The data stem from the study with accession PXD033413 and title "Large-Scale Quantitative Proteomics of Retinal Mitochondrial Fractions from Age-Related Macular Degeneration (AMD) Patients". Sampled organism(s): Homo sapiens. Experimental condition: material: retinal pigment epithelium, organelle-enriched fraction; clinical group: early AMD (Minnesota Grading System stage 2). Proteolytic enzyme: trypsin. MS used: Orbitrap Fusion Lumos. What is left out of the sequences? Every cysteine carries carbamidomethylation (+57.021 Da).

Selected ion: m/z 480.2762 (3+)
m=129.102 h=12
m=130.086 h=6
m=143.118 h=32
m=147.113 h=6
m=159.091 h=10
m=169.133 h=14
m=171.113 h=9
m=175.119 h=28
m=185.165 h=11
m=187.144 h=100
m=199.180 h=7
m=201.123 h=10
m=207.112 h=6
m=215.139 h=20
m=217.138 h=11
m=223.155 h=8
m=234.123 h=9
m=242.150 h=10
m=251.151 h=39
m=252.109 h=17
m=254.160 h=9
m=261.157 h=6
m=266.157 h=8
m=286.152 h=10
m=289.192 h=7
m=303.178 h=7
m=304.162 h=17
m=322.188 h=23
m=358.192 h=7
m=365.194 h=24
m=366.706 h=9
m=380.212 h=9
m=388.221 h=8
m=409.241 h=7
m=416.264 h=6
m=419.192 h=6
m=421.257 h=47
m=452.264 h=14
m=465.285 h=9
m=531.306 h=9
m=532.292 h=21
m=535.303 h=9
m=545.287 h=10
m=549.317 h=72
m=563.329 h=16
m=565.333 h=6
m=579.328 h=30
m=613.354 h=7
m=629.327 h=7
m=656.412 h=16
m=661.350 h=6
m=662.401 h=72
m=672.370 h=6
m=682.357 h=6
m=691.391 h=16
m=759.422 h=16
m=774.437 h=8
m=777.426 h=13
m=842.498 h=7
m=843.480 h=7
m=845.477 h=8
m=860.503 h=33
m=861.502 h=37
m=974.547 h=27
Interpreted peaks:
ion	m/z
y(1) +K	147.113
y(3)^2 +PP	171.113
y(5) +TH	579.328
y(12)^2	691.391
b(8)	860.503
y(1)-NH3	130.086
b(8)-H2O	842.498
b(8)-NH3	843.480
a(2)	129.102
Sequence: GVSRVTLFTHPPK
Confidence: fairly confident, 90%
Other contenders: none close
PTMs: none; Chemical formula: C66H107N19O17; Calculated mass: 1437.8092 Da; Share of listed intensity explained: 12%; Cleavages seen: 4 of 12; Source protein: Protein FAM83F (FAM83F, Q8NEG4); Position in protein: 131-143; Organism: Homo sapiens